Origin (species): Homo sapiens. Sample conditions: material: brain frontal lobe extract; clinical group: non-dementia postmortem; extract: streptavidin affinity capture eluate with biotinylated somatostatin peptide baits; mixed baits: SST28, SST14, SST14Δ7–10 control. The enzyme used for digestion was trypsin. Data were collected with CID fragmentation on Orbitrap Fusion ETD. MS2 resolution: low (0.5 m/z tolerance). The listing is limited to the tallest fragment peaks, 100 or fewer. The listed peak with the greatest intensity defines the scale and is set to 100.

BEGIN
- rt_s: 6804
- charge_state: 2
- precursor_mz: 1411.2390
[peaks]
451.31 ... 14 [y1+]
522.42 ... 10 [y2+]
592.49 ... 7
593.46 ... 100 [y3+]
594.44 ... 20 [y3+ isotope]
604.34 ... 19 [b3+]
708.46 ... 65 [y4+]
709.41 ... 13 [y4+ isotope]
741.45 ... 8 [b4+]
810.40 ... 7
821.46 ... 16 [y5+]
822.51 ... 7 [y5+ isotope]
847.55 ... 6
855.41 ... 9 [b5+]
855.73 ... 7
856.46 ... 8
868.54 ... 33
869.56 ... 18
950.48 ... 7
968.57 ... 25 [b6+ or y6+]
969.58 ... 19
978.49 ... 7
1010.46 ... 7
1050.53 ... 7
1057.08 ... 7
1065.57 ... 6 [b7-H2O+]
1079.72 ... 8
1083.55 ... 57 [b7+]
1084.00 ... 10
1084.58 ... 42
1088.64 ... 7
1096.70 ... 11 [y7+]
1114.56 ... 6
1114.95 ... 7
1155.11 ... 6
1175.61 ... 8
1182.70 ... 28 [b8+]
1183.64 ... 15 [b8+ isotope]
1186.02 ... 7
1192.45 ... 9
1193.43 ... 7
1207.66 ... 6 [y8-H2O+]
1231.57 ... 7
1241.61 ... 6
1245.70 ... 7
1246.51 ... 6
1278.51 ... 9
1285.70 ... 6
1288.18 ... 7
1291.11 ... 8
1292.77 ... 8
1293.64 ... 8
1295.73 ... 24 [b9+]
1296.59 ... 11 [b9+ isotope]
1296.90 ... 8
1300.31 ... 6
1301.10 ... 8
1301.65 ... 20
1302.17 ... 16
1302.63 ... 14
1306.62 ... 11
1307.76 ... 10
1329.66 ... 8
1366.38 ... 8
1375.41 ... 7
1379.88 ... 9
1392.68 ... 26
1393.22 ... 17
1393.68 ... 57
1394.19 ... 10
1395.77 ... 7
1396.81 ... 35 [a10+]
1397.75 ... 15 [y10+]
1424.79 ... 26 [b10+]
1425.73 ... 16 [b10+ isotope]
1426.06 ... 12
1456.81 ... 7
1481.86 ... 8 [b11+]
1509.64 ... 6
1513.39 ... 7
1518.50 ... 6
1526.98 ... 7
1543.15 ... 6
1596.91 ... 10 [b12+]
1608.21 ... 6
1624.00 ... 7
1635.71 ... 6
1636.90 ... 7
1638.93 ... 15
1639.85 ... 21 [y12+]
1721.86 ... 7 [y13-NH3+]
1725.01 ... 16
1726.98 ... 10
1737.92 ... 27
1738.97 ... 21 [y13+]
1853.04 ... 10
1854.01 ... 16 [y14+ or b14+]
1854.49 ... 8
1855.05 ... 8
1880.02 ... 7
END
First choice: (+304.21)-LGEHNIDVLEGN(+0.98)EQFIN(+0.98)AAK(+304.21) (more likely than not) / (+304.21)-LGEHN(+0.98)IDVLEGNEQFIN(+0.98)AAK(+304.21) (less likely)
Organism: Sus scrofa; Measured neutral mass: 2820.463 Da